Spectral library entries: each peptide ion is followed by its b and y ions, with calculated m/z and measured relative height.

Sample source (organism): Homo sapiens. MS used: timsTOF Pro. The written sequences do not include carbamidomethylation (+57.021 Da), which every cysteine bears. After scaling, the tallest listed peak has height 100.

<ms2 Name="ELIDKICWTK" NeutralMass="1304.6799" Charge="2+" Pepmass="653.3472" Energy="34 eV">
<mz>243.134 248.160 434.240 471.245 594.270 599.340 707.354 712.424 835.449 872.455 950.476 1058.534 1063.560 1159.582 1176.645</mz>
<y>46.3 52.1 48.8 41.3 57.0 23.1 61.1 87.6 40.5 9.9 100.0 31.4 30.6 8.3 30.6</y>
<ann>"b2" "y2" "y3" "b4" "y4" "b5" "y5" "b6" "y6" "b7" "y7" "b8" "y8" "b9" "y9"</ann>
</ms2>

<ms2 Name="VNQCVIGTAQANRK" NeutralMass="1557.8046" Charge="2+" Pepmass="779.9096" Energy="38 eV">
<mz>342.177 417.257 488.294 502.208 601.276 616.353 687.390 714.360 771.382 788.437 845.459 958.543 1057.611 1071.525 1217.642 1345.700</mz>
<y>100.0 42.1 48.3 51.1 33.2 6.2 30.9 33.7 13.5 21.4 38.2 39.3 5.6 30.9 6.2 6.2</y>
<ann>"b3" "y3" "y4" "b4" "b5" "y5" "y6" "b6" "b7" "y7" "y8" "y9" "y10" "b10" "y11" "y12"</ann>
</ms2>

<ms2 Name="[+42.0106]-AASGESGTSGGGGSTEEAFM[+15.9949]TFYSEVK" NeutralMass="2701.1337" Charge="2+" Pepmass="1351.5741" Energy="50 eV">
<mz>246.181 272.124 375.224 458.188 462.256 545.220 602.242 625.319 703.289 772.388 790.321 873.435 904.364 961.386 1018.407 1020.471 1105.439 1167.539 1238.576 1335.530 1367.619 1464.572 1496.661 1535.609 1684.741</mz>
<y>35.8 26.3 32.4 23.0 100.0 65.5 35.1 60.2 79.7 7.4 29.7 35.8 6.8 43.2 14.2 29.7 16.9 35.1 33.8 33.8 7.4 41.9 29.7 7.4 23.6</y>
<ann>"y2" "b3" "y3" "b5" "y4" "b6" "b7" "y5" "b8" "y6" "b9" "y7" "b11" "b12" "b13" "y8" "b14" "y9" "y10" "b16" "y11" "b17" "y12" "b18" "y14"</ann>
</ms2>

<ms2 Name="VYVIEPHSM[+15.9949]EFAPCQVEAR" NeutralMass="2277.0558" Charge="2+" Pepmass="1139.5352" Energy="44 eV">
<mz>263.139 362.207 604.334 838.446 859.409 925.478 1077.515 1516.714</mz>
<y>100.0 72.1 57.0 83.7 24.4 25.6 12.8 37.2</y>
<ann>"b2" "b3" "b5" "b7" "y7" "b8" "y9" "b13"</ann>
</ms2>

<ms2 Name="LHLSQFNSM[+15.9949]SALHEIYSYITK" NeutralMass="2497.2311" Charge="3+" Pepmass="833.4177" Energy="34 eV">
<mz>251.150 364.234 524.308 611.340 673.332 726.393 741.862 774.403 806.383 829.908 944.457 960.464 1068.009 1069.504 1124.551 1126.046 1176.570 1232.573</mz>
<y>97.8 62.0 78.3 22.8 69.6 33.7 28.3 100.0 66.3 72.8 60.9 79.3 59.8 38.0 43.5 69.6 10.9 51.1</y>
<ann>"b2" "b3" "y4" "y5" "b12²⁺" "b6" "b13²⁺" "y6" "b14²⁺" "y14²⁺" "b16²⁺" "y16²⁺" "y18²⁺" "b18²⁺" "y19²⁺" "b19²⁺" "b20²⁺" "b11"</ann>
</ms2>

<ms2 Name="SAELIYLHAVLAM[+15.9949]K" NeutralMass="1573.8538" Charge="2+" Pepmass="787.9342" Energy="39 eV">
<mz>288.119 294.148 365.185 401.203 478.269 514.287 648.375 677.350 785.434 898.518 927.493 998.531 1061.581 1097.599 1287.749 1416.792</mz>
<y>77.8 40.3 24.2 100.0 69.1 48.3 29.5 17.4 50.3 31.5 28.9 33.5 22.8 17.4 14.1 6.7</y>
<ann>"b3" "y2" "y3" "b4" "y4" "b5" "y6" "b6" "y7" "y8" "b8" "b9" "y9" "b10" "y11" "y12"</ann>
</ms2>

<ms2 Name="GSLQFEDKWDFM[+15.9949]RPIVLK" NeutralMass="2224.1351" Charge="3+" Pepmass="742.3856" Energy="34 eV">
<mz>260.197 359.265 386.203 510.307 533.272 567.821 569.402 660.860 662.314 724.908 725.503 777.341 782.421 846.943 872.539 877.404 920.477 933.946 983.480 984.506 1040.022 1041.048 1134.634</mz>
<y>56.2 45.7 100.0 78.1 65.7 60.9 55.2 90.5 52.4 58.1 40.9 22.9 61.9 56.2 24.8 45.7 38.1 42.8 59.0 45.7 34.3 80.0 26.7</y>
<ann>"y2" "y3" "b4" "y8²⁺" "b5" "y9²⁺" "y5" "y10²⁺" "b6" "y11²⁺" "y6" "b7" "y12²⁺" "y13²⁺" "y7" "b14²⁺" "y14²⁺" "b15²⁺" "b16²⁺" "y15²⁺" "b17²⁺" "y16²⁺" "y9"</ann>
</ms2>

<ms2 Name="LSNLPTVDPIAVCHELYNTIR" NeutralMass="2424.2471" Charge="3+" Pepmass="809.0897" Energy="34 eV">
<mz>288.203 315.166 428.250 503.294 523.275 525.303 652.824 666.357 688.343 725.419 779.441 793.411 840.446 850.925 880.456 900.459 908.484 950.983 999.509 1019.009 1045.542 1056.051 1113.073 1156.589 1205.573 1304.642 1375.679 1585.816</mz>
<y>21.8 100.0 32.1 6.9 5.8 25.5 15.4 13.5 13.3 11.4 15.4 45.1 10.6 35.5 4.0 18.0 11.7 5.3 95.0 15.1 12.7 13.3 12.5 16.2 6.6 2.9 11.1 3.2</y>
<ann>"y2" "b3" "b4" "y4" "y8²⁺" "b5" "y10²⁺" "y5" "y11²⁺" "b7" "y6" "y13²⁺" "b8" "y14²⁺" "b16²⁺" "y15²⁺" "y7" "y16²⁺" "y17²⁺" "b18²⁺" "y8" "y18²⁺" "y19²⁺" "y20²⁺" "y9" "y10" "y11" "y13"</ann>
</ms2>

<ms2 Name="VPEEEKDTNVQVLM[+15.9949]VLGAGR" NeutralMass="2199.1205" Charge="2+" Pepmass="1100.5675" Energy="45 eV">
<mz>572.352 584.256 712.351 719.387 827.378 1042.469 1141.537 1269.596</mz>
<y>61.2 43.3 38.8 55.2 29.9 19.4 100.0 17.9</y>
<ann>"y6" "b5" "b6" "y7" "b7" "b9" "b10" "b11"</ann>
</ms2>

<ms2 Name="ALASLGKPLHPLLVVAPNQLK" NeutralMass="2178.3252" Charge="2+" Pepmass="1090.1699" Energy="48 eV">
<mz>388.255 456.282 599.351 641.398 670.388 769.457 868.525 988.594</mz>
<y>70.0 58.6 57.1 40.0 34.3 74.3 80.0 100.0</y>
<ann>"y3" "b5" "y5" "b7" "y6" "y7" "y8" "b10"</ann>
</ms2>

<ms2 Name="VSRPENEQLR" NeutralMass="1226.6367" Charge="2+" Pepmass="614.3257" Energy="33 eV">
<mz>343.209 416.262 545.304 569.304 659.347 683.347 788.390 812.390 885.442 940.448 1053.532</mz>
<y>77.6 54.7 15.4 16.4 38.3 46.3 22.4 25.9 100.0 28.9 12.9</y>
<ann>"b3" "y3" "y4" "b5" "y5" "b6" "y6" "b7" "y7" "b8" "b9"</ann>
</ms2>